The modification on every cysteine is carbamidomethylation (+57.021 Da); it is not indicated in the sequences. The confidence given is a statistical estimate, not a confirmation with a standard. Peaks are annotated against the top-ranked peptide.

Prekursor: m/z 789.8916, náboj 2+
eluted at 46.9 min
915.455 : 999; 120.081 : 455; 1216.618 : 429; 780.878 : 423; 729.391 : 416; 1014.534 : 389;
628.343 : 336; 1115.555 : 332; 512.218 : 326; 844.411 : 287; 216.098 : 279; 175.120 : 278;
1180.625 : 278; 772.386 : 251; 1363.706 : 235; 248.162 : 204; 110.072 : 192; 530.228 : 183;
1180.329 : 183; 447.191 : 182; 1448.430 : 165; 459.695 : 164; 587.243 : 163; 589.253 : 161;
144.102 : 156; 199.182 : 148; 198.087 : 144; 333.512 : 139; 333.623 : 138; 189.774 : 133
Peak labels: immonium F = 120.081; y1 = 175.120; b2-H2O = 198.087; b2 = 216.098; b4-NH3 = 447.191; y5 = 628.343; y6 = 729.391; precursor-H2O^2 = 780.878; y7 = 844.411; y8 = 915.455; y9 = 1014.534; y10 = 1115.555; y11 = 1216.618; y12 = 1363.706
Plausible peptides:
1. QSFTTVADTPENLR, 0.99
Formula: C67H107N19O25
Precursor error: +0.1 ppm
Backbone bonds with an ion: 9 of 13
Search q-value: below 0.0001
Protein match: Isoform 2 of Nebulette (NEBL, O76041-2)
Location: 60-73
Measured neutral mass: 1577.769 Da
Stretches of unproven order: Q1-S2, P10-L13

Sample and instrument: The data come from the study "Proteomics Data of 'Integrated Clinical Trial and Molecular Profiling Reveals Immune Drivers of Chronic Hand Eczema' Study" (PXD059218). Taxon: Homo sapiens. 4-mm lesional hand skin biopsies (or serum); trypsin digestion; label-free shotgun LC-MS/MS on an Orbitrap Exploris 480. Sample details: material: skin. Proteolysis: trypsin. Mass spectrometer Orbitrap Exploris 480, fragmentation HCD.